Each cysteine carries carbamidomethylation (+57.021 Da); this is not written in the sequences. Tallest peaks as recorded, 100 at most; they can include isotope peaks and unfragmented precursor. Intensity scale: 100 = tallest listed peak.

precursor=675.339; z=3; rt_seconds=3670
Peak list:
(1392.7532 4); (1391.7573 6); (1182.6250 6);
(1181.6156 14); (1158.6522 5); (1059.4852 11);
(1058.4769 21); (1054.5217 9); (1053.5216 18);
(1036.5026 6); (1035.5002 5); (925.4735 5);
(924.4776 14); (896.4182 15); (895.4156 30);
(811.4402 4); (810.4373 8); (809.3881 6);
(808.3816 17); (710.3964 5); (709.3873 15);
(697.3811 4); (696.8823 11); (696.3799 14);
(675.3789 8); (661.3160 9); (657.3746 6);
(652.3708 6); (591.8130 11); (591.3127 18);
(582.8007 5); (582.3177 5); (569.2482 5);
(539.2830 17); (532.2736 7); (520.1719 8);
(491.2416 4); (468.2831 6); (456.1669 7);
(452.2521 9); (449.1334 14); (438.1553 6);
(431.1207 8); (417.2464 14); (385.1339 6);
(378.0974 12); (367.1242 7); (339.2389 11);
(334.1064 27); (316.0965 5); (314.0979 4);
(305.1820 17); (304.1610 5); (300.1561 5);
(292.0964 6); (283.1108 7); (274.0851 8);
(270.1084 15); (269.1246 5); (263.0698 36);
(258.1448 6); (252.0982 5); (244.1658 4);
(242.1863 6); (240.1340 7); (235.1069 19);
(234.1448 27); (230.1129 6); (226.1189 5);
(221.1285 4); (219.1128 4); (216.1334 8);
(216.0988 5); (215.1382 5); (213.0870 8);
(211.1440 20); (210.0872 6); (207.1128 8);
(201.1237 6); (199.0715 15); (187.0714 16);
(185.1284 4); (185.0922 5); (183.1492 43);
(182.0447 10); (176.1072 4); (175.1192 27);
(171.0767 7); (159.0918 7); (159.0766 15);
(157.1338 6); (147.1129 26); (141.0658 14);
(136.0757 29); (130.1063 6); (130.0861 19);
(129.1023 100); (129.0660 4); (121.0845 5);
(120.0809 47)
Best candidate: ADM[+15.9949]DALPIKENTGLSFASK
Match probability: 99%
Runners-up: none
Mods: oxidation on M3
Explained intensity: 53%
From protein: Amidohydrolase family protein (TDE_0146, Q73RE3)
Location: 76-94
Species: Treponema denticola
Measured neutral mass: 2022.995 Da
Marked peaks:
F immonium	120.08
F immonium 13C	121.08
y1-H2O	129.10
y1-NH3	130.09
y1-H2O 13C	130.11
y1	147.11
a2	159.08
b2	187.07
y2-H2O	216.13
y2	234.14
internal GLS-H2O	240.13
internal GLS	258.14
b3-CH4SO	270.11
internal DAL	300.16
y3	305.18
b3-H2O	316.10
b3	334.11
internal PIK	339.24
internal DM[+15.9949]D	378.10
b4-CH4SO	385.13
b4-H2O	431.12
b4	449.13
y4	452.25
internal PIKE	468.28
b5	520.17
y5	539.28
y11-NH3 2+	582.80
y11 2+	591.31
y11 2+ 13C	591.81
y6	652.37
y13 2+	696.38
y13 2+ 13C	696.88
y13 2+ 13C2	697.38
y7	709.39
y7 13C	710.40
y8	810.44
y8 13C	811.44
y9	924.48
y9 13C	925.47
y10-NH3	1036.50
y10	1053.52
y10 13C	1054.52
y11	1181.62
y11 13C	1182.63
y13	1391.76
y13 13C	1392.75

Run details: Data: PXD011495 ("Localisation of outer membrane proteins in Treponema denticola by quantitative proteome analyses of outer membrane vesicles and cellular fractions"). The sample was sourced from Treponema denticola ATCC 35405. Experimental condition: strain: ATCC 35405. Enzymatic digestion was performed using trypsin. The instrument was Q Exactive.